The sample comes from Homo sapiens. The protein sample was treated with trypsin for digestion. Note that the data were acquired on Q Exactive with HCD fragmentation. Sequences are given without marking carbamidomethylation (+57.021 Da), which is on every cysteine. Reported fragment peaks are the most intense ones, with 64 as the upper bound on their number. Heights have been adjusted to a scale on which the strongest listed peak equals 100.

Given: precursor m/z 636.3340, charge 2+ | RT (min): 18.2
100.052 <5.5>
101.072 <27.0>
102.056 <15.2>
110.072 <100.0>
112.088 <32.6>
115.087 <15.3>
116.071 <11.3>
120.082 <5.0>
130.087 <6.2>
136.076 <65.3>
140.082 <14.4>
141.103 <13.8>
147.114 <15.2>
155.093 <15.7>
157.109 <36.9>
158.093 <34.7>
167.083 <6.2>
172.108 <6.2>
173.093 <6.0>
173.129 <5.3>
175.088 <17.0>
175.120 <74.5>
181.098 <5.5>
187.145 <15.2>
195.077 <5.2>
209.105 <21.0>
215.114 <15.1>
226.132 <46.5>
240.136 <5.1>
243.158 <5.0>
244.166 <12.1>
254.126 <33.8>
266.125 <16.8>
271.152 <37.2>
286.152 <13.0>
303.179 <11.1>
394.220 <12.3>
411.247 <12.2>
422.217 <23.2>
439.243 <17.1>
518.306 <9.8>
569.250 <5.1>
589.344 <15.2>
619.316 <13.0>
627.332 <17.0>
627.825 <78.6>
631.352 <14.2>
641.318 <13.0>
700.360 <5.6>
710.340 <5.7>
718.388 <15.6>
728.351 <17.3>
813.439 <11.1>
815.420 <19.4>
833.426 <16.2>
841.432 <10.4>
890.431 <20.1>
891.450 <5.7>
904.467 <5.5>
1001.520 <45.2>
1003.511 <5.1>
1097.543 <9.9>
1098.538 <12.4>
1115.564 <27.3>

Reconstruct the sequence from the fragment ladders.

Precursor m/z 636.3340, charge 2+, neutral mass 1270.653 Da.

y series | from C-terminus | start H2O + H+ (19.018):
y1 175.120: +156.102 = R
y? 303.179: +128.059 = a gap, perhaps Q, or A + G
y? 631.352: +328.173 = a gap (residues unknown)
y? 833.426: +202.074 = a gap, perhaps A + M, or D + S
y? 904.467: +71.041 = A
y? 1001.520: +97.053 = P
y? 1115.564: +114.044 = N
From the final y ion to the whole peptide (MH+): 156.10 = R

Reading the b ions from the N-terminus, with a proton (1.007) as the start:
b2 271.152: +270.145 = a gap, perhaps N + R
b4 439.243: +168.091 = a gap, perhaps A + P
b? 641.318: +202.075 = a gap, perhaps A + M, or D + S
b? 728.351: +87.033 = S
b? 841.432: +113.081 = L/I
b? 1097.543: +256.111 = maybe Q + Q
Subtracting water and the last b ion from MH+: 156.11 = R

Between the cleavages of b 841.432 and y 303.179, by the precursor mass: 128.06 = Q

Putting the steps together: RNPA(202.075 Da)SLQ(128.059 Da)R. This is not a full sequence. Mass does not tell L from I, so L stands for either.

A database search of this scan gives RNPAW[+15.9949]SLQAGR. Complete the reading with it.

202.075 = W[+15.9949] (calculated 202.074)
128.059 = AG (calculated 128.059)
Its calculated mass is 1270.653 Da, and the precursor gives 1270.653.

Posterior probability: 0.90
Fragment annotation:
* 627.83 = precursor-NH3(2+)
* 175.12 = y1
* 1001.52 = y9
* 271.15 = b2
* 157.11 = y1-H2O
* 158.09 = y1-NH3
* 254.13 = b2-NH3
* 112.09 = R-NH3 immonium
* 1115.56 = y10
* 101.07 = Q immonium
* 422.22 = b4-NH3
* 815.42 = y7-H2O
* 728.35 = b6
* 439.24 = b4
* 627.33 = precursor-H2O(2+)
* 833.43 = y7
* 215.11 = y2-NH3
* 631.35 = y6
* 641.32 = b5
* 286.15 = y3-NH3
* 1098.54 = y10-NH3
* 411.25 = a4
* 303.18 = y3
* 813.44 = a7
* 841.43 = b7
* 1097.54 = b10
* 710.34 = b6-H2O
* 904.47 = y8
* 243.16 = a2